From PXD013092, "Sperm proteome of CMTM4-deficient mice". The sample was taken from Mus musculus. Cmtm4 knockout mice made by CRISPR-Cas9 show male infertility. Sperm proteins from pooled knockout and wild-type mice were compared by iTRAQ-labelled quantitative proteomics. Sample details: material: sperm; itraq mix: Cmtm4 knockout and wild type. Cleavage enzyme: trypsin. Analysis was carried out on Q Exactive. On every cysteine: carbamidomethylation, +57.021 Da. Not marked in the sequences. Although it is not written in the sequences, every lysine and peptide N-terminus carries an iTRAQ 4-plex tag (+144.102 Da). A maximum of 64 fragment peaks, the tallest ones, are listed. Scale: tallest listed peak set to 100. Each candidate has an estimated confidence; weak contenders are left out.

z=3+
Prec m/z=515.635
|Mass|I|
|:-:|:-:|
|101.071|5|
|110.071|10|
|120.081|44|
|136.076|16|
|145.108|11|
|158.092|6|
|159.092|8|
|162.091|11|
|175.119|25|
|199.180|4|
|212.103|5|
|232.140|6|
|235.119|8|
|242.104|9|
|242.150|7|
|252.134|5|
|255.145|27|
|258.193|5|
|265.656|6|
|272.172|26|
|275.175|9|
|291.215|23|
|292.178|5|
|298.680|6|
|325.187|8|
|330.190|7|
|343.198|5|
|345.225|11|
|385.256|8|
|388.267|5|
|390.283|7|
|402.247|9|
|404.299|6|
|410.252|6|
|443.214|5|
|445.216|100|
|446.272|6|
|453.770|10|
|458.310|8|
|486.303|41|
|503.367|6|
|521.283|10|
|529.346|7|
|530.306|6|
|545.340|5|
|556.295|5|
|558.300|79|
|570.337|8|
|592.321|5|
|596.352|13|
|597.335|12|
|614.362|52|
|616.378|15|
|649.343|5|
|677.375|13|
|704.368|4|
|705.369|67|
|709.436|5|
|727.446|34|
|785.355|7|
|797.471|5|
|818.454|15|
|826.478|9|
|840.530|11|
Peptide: GQDIFIIQTIPR (firm)
Modifications: only the fixed ones
Chemical formula: C68[13C]3H117N18[15N]O19
Theoretical neutral mass: 1543.8844 Da
Bonds covered: 10 of 11
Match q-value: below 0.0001
Protein match: Phosphoribosyl pyrophosphate synthase-associated protein 1 (Prpsap1, Q9D0M1)
Protein positions: 57-68
Protein's organism: Mus musculus
Stretches of unproven order: G1-Q2
Fragment ions:
m/z 175.119: y1
m/z 272.172: y2
m/z 385.256: y3
m/z 486.303: y4
m/z 614.362: y5
m/z 727.446: y6
m/z 840.530: y7
m/z 330.190: b2
m/z 445.216: b3
m/z 558.300: b4
m/z 705.369: b5
m/z 818.454: b6
m/z 158.092: y1-NH3
m/z 255.145: y2-NH3
m/z 596.352: y5-H2O
m/z 597.335: y5-NH3
m/z 298.680: y5-H2O(2+)
m/z 709.436: y6-H2O
m/z 530.306: a4
m/z 677.375: a5
m/z 242.150: internal IQ
m/z 325.187: internal IQT-H2O
m/z 343.198: internal IQT
m/z 101.071: immonium Q
m/z 120.081: immonium F
m/z 145.108: intact tag